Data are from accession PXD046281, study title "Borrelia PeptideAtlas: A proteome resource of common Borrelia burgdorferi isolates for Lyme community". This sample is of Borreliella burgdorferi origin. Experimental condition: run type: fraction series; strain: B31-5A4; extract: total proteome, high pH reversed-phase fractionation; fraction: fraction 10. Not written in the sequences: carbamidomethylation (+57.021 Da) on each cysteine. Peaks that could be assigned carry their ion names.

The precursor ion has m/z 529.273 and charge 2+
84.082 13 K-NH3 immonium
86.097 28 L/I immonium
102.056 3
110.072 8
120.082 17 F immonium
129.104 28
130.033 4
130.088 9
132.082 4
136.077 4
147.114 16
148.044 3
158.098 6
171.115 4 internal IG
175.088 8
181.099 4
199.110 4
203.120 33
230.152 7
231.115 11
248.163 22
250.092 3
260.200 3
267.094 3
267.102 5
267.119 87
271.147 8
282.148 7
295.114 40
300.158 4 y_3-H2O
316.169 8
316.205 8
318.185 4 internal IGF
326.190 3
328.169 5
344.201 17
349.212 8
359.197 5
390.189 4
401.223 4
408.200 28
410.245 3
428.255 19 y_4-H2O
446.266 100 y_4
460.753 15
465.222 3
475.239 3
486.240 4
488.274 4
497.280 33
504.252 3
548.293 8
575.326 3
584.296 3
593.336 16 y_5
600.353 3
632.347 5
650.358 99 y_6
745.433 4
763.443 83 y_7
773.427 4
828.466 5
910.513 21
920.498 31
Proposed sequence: T(+79.97)IIGFKIN(+0.98)A
Confidence: high, 99%
PTMs: phosphorylation on T1 and deamidation on N8
Formula: C46H77N10O16P
Matched intensity: 40%
Bonds covered: 4 of 8
Measured neutral mass: 1056.531 Da